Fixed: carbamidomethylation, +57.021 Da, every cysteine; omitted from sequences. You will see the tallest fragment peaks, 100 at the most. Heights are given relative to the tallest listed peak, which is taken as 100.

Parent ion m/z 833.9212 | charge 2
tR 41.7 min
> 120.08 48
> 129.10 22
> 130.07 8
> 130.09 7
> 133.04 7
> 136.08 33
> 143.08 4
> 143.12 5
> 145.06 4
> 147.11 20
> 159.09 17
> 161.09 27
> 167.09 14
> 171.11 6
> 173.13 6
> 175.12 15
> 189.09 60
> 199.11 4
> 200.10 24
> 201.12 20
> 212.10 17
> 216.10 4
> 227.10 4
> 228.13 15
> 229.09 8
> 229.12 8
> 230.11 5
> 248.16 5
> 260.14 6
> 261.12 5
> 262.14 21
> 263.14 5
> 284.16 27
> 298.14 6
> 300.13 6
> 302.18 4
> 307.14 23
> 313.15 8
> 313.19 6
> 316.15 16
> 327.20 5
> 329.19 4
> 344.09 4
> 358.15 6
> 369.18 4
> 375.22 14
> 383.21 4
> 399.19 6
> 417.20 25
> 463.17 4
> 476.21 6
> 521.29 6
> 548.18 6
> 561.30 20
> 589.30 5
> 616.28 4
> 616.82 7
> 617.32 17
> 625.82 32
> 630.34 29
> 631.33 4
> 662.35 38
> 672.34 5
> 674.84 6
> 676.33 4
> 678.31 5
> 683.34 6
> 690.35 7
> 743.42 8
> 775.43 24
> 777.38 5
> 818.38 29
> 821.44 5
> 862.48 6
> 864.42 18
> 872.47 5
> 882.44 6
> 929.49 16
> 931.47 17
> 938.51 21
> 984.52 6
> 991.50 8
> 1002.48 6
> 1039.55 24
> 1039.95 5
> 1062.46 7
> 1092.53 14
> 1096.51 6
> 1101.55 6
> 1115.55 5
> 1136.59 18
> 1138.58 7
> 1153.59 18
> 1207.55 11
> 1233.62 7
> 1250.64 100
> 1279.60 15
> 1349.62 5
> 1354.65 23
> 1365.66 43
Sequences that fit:
#1 TSIDPNTYITWIDK [very strong]
Molecular formula: C76H115N17O25 | Calculated monoisotopic mass: 1665.8250 Da | Intensity explained: 55% | Cleavages seen: 12 of 13 | Observed mass: 1665.828 Da
Fragment annotation:
ion	m/z
y1	147.11
y2	262.14
y3	375.22
y4	561.30
y5	662.35
y6	775.43
y7	938.51
y8	1039.55
y9	1153.59
y10	1250.64
y10 2+	625.82
y11	1365.66
y11 2+	683.34
b2	189.09
b4	417.20
y1-H2O	129.10
y1-NH3	130.09
y10-NH3	1233.62
y10-H2O 2+	616.82
y10-NH3 2+	617.32
b3-H2O	284.16
b4-H2O	399.19
a2	161.09
int. SI-CO	173.13
int. SI	201.12
int. PN	212.10
int. NT	216.10
int. ID	229.12
int. SID-H2O	298.14
int. PNT	313.15
int. SID	316.15
int. PNTY	476.21
int. PNTYI	589.30
immonium Y	136.08
immonium W	159.09

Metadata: The sample derives from Homo sapiens. Experimental condition: run type: fraction series; strain: Hep3B; material: cells; health: hepatocellular carcinoma; method: Q Exactive, data-dependent LC-MS/MS; fraction: fraction 9. Peptide fragmentation: HCD.